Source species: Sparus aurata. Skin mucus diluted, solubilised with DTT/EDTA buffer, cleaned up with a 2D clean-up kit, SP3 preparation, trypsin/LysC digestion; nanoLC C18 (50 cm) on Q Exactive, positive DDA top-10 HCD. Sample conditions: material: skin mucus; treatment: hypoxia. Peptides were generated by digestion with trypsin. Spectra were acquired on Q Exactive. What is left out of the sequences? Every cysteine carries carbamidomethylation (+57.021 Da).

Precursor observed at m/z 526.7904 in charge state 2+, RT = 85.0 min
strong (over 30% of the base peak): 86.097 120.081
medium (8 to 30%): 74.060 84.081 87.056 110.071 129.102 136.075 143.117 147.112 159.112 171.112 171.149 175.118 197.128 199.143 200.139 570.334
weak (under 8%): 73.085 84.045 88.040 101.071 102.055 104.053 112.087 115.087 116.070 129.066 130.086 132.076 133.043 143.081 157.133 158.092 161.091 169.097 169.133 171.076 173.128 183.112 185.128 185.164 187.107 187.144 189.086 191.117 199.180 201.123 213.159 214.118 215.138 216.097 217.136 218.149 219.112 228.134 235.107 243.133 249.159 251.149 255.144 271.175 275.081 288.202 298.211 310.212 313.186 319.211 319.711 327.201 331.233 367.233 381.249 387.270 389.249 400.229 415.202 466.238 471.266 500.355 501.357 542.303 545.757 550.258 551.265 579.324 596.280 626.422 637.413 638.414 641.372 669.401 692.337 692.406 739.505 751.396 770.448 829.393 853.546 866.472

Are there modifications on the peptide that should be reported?
Nope.

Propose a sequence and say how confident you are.
VSSSLLSFGR [0.99]

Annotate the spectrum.
mz,ion
86.097,immonium L/I
112.087,immonium R-NH3
120.081,immonium F
158.092,y1-NH3
159.112,a2
169.097,b2-H2O
175.118,y1
187.107,b2
466.238,y4
579.324,y5
692.406,y6
866.472,y8

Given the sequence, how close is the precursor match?
Theoretical m/z 526.7904; mass error 0.0 ppm.

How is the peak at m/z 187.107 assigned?
It is b2 at m/z 187.107: the first 2 residues (VS), charge 1+.